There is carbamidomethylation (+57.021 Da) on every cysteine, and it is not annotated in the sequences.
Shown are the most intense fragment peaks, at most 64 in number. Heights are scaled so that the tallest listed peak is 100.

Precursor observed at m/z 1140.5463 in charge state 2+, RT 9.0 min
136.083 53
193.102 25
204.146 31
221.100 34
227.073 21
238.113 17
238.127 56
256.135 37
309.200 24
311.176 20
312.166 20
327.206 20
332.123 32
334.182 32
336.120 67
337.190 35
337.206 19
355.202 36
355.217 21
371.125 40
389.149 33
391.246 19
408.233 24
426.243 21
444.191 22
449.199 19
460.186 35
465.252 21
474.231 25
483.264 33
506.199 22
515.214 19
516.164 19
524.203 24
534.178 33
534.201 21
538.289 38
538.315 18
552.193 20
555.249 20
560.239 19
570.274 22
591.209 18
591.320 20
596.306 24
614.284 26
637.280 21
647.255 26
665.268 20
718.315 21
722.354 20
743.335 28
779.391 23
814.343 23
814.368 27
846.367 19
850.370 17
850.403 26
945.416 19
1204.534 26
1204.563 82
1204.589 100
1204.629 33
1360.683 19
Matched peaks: 312.166 b3-H2O; 391.246 y3; 591.320 y5; 637.280 a6; 647.255 b6-H2O; 665.268 b6; 722.354 y6; 779.391 y7; 850.403 y8; 1204.589 y12; 1360.683 y14
Assignment: LSEDGYLAAGVPGTVAGMEAMLK
Confidence: probable
Mods: none | Precursor error: -17.4 ppm | Share of listed intensity explained: 17% | Cleavages seen: 8 of 22 | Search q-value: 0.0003 | Observed mass: 2279.078 Da

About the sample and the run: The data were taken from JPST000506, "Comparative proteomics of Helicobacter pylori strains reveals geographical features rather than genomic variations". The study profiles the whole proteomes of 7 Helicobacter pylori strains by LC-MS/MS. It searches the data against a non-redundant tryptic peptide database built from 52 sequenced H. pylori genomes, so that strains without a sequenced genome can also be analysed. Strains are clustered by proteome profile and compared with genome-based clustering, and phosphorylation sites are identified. Proteins were cut into peptides with trypsin.